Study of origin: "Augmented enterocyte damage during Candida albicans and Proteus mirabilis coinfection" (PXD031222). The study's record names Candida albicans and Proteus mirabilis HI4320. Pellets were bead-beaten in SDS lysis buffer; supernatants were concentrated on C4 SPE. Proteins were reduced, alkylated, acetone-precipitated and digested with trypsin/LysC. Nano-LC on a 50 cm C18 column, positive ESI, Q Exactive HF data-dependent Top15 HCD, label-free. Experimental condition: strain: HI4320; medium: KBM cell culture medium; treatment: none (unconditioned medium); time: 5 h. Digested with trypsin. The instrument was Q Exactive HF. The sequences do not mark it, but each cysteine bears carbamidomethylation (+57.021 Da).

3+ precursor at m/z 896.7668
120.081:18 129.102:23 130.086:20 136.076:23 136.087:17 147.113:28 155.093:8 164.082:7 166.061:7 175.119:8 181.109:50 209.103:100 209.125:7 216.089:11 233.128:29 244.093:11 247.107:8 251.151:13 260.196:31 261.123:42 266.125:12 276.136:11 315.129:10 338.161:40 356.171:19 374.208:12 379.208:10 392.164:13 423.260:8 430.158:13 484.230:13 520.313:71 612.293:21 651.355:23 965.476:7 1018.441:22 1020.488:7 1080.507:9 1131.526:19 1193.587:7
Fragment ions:
147.113,y1
260.196,y2
423.260,y3
520.313,y4
651.355,y5
965.476,y8
1080.507,y9
1193.587,y10
209.103,b2
356.171,b3
484.230,b4
612.293,b5
1018.441,b8
1131.526,b9
129.102,y1-18
130.086,y1-17
338.161,b3-18
181.109,a2
233.128,internal PY-28
244.093,internal QD
251.151,internal IH
261.123,internal PY
266.125,internal HQ
276.136,internal FQ
315.129,internal DQA
374.208,internal PYI
379.208,internal IHQ
392.164,internal MPY
430.158,internal DQAD
120.081,immonium F
136.076,immonium Y
ID: HAFQQYQDIHQVLDQADMPYIK
Match confidence: 0.99
Modifications: none | Calculated monoisotopic mass: 2687.2802 Da | Bond coverage: 14 of 21 | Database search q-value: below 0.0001 | Protein match: DNA mismatch repair protein MutS (mutS, B4F220) | Position in protein: 371-392